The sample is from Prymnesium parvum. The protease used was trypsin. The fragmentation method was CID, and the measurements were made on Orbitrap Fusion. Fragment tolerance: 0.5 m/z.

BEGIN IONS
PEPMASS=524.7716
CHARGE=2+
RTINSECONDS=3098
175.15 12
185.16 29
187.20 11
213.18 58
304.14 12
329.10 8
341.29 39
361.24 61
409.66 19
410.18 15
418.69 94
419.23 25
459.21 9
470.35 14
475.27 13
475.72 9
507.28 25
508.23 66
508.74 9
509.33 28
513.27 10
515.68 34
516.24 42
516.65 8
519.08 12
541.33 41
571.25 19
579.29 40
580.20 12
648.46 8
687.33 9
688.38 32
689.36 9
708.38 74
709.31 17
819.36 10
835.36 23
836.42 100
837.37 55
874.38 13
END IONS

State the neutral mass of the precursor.
1047.529 Da, the result of (m/z minus 1.00728) times 2.

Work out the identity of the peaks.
[(175.15, "y1 +R"), (304.14, "y2 +E"), (361.24, "y3 +G"), (508.23, "y4 +F"), (579.29, "y5 +A"), (708.38, "y6 +E"), (836.42, "y7 +Q"), (418.69, "y7 2+"), (475.27, "y8 2+ +L"), (213.18, "b2 +VL"), (341.29, "b3 +Q"), (470.35, "b4 +E"), (541.33, "b5 +A"), (688.38, "b6 +F"), (874.38, "b8 +GE"), (819.36, "y7-NH3"), (185.16, "a2"), (515.68, "precursor-H2O 2+"), (580.20, "y5 isotope"), (689.36, "b6 isotope"), (709.31, "y6 isotope"), (837.37, "y7 isotope")]

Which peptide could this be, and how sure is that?
1. VLQEAFGER 99%